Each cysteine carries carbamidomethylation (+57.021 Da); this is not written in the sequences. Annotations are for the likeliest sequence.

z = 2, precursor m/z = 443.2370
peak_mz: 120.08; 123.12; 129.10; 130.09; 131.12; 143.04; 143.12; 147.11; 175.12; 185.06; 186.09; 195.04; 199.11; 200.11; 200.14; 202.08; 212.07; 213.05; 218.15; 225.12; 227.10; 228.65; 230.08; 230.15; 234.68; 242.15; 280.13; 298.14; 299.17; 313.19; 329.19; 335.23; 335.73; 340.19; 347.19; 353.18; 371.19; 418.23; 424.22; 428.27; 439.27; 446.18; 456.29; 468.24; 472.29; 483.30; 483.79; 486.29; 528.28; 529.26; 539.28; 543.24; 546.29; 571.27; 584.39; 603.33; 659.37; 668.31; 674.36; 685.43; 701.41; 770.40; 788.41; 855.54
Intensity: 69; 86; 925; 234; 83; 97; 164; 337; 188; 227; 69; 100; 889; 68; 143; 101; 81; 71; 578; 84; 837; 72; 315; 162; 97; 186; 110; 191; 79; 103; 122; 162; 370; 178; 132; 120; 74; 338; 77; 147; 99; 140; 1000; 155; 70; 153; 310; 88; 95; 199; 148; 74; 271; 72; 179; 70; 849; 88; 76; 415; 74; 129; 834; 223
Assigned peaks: y1-H2O+ at 129.10; a2+ at 199.11; y6+ at 659.37; b2+ at 227.10; y7+ at 788.41; y2+ at 218.15; y4+ at 418.23; y1+ at 147.11; y5+ at 546.29; y1-NH3+ at 130.09; y5-NH3+ at 529.26; internal LQ at 242.15; b3+ at 340.19; b4+ at 468.24; b5+ at 539.28; y2-H2O+ at 200.14; y3+ at 347.19; y7-H2O+ at 770.40; y3-H2O+ at 329.19; internal ELQ-H2O at 353.18; internal LQA at 313.19; y5-H2O+ at 528.28; internal ELQ at 371.19
Ranked matches:
1) PELQAEAK [very strong, 99%]
Calculated mass: 884.4603 Da
Precursor error: -1.0 ppm
Cleavages seen: 7 of 7
From protein: Apolipoprotein A-II (APOA2, P02652)
Measured neutral mass: 884.459 Da
Cleavage: one end was not made by the enzyme
Order taken from the database: none

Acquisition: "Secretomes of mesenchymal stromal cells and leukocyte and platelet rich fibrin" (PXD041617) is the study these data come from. Taxonomy: Homo sapiens. Proteolytic enzyme: trypsin. Instrument: LTQ Orbitrap Elite (fragmentation by HCD).